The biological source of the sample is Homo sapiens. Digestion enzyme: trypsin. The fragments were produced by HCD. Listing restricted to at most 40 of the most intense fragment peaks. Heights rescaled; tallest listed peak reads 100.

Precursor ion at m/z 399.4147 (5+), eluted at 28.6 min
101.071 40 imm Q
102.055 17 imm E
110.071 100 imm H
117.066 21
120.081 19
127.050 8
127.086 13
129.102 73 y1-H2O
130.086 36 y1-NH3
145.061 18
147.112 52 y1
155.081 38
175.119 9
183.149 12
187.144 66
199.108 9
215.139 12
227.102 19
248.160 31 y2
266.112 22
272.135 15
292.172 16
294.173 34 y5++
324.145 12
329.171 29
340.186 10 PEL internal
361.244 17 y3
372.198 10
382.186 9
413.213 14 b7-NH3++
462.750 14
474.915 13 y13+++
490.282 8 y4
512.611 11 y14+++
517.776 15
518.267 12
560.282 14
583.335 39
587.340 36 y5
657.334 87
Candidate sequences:
1) NSQKIDRLDGAHAPELTK | 0.90
Calculated monoisotopic mass: 1992.0389 Da | Share of listed intensity explained: 48% | Source protein: Glutaredoxin-3 (GLRX3, O76003) | Residues: 93-110 | Neutral mass: 1992.037 Da | Order not fixed by the main ion series: N1-K4, D6-A13